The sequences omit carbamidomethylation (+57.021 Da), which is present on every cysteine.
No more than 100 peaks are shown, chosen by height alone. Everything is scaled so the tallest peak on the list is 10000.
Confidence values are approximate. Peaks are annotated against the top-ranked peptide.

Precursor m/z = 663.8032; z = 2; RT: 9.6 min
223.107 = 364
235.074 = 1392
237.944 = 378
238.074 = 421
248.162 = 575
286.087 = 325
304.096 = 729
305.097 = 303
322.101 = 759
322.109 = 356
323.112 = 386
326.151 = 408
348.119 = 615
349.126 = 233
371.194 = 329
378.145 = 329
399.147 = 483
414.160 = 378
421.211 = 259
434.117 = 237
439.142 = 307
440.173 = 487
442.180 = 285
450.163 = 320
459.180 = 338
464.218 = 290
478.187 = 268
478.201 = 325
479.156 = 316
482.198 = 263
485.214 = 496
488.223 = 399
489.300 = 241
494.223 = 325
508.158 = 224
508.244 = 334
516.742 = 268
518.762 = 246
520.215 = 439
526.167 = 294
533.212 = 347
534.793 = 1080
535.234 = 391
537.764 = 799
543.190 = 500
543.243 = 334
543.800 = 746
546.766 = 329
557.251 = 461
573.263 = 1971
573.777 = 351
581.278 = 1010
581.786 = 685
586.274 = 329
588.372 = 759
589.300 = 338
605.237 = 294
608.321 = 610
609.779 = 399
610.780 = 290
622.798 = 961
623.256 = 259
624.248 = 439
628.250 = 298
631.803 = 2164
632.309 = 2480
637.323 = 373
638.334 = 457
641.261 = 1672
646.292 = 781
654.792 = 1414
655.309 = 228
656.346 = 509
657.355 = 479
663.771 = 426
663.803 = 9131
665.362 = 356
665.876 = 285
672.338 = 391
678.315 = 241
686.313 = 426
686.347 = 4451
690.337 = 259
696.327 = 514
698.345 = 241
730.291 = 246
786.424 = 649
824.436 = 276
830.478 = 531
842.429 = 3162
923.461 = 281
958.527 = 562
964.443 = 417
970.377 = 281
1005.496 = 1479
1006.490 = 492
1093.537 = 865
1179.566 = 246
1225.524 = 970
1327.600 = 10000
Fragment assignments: 235.074 [b2], 304.096 [b3-18], 305.097 [b3-18 isotope], 322.109 [b3], 537.764 [y10-18^2], 546.766 [y10^2], 573.263 [y5], 581.278 [y11-18^2], 623.256 [b6-18], 631.803 [prec-64^2], 632.309 [prec-64^2 isotope], 641.261 [b6], 654.792 [prec-18^2], 663.803 [prec^2], 686.347 [y6], 824.436 [y8-18], 842.429 [y8], 1005.496 [y9], 1179.566 [y11]
ID: M(ox)SSYGVLSDSHK (prob. 99%)
Monoisotopic mass: 1325.5922 Da
Cleavages seen: 6 of 11
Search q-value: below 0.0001
Species: Saccharomyces cerevisiae
Measured neutral mass: 1325.592 Da
Stretches of unproven order: G5-V6, S8-K12

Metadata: Sample from Saccharomyces cerevisiae. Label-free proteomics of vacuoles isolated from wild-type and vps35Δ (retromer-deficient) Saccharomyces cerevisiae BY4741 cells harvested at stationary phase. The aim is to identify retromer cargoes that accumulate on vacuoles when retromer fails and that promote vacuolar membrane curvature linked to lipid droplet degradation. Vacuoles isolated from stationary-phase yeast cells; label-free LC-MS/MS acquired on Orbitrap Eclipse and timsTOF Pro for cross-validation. Recorded for this sample: strain: BY4741; material: isolated vacuoles; genotype: wild type; time: stationary phase. The peptides result from digestion with trypsin.